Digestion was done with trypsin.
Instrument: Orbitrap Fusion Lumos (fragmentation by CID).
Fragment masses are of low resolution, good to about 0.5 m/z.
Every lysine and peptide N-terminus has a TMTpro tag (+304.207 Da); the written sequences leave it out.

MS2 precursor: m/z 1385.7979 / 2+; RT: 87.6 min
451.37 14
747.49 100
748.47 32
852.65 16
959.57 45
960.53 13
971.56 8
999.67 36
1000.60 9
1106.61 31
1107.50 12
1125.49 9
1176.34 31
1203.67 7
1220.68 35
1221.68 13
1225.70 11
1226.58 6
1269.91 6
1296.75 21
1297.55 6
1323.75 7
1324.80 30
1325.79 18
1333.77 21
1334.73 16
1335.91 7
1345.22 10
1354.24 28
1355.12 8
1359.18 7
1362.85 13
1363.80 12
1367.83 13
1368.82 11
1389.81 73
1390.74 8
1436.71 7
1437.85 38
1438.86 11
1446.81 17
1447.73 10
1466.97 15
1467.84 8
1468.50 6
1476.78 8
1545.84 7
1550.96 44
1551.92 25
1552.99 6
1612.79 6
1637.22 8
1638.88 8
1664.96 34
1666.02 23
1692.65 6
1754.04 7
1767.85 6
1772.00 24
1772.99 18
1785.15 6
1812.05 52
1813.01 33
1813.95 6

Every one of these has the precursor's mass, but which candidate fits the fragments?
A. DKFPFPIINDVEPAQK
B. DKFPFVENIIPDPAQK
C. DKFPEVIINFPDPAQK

Candidate C.

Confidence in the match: 99%
Peak identities: y_4 (747.49), b_10 (1812.05), y_6 (959.57), b_8 (1550.96), b_7 (1437.85), b_3 (999.67), y_8 (1220.68), b_9 (1664.96), b_10 13C (1813.01), y_4 13C (748.47), y_7 (1106.61), y_15^2 (1176.34), b_6 (1324.80), b_8 13C (1551.92), y_13 (1772.00), b_9 13C (1666.02), a_6 (1296.75), y_9 (1333.77), b_6 13C (1325.79), y_13 13C (1772.99), y_10 (1446.81), b_2 (852.65), y_9 13C (1334.73), y_1 (451.37), y_8 13C (1221.68), y_6 13C (960.53), y_7 13C (1107.50), b_5 (1225.70), b_7 13C (1438.86), y_10 13C (1447.73), b_3 13C (1000.60), a_3 (971.56), y_8-17 (1203.67), y_11 (1545.84), y_13-18 (1754.04), b_5 13C (1226.58)